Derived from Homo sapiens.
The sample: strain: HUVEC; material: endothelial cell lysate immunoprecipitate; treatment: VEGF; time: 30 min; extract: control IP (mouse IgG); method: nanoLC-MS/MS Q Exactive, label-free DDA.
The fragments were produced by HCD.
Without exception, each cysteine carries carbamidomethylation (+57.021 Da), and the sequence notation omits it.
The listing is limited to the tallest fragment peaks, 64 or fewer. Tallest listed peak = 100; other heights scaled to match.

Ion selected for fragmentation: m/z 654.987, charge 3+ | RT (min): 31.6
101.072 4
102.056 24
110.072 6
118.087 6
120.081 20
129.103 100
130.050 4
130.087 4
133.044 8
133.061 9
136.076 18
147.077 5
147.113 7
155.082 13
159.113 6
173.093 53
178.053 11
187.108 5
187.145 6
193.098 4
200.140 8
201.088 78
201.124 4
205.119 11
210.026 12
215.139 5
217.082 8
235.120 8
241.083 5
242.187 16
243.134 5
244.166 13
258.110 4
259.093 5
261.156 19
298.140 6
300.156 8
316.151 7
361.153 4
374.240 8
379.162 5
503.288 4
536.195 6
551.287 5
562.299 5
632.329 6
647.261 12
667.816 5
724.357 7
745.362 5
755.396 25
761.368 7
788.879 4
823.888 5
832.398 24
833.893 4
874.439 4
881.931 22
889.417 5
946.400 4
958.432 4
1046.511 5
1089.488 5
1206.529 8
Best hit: AEVSELKCGDLEEELKN
Certainty: very high, 99%
Modified residues: only the fixed ones
Chemical formula: C81H135N21O33S
From protein: Tropomyosin alpha-4 chain (TPM4, P67936)
Taxon: Homo sapiens
Interpreted peaks: 102.056 -> imm E, 133.044 -> imm C(cam), 133.061 -> y1+, 173.093 -> a2+, 201.088 -> b2+, 261.156 -> y2+, 298.140 -> internal EVS-H2O, 300.156 -> b3+, 316.151 -> internal EVS, 374.240 -> y3+, 503.288 -> y4+, 632.329 -> y5+, 667.816 -> y11++, 724.357 -> y12++, 761.368 -> y6+, 788.879 -> y13++, 823.888 -> y14-NH3++, 832.398 -> y14++, 881.931 -> y15++, 1046.511 -> y9+, 1089.488 -> b10+, 1206.529 -> y10+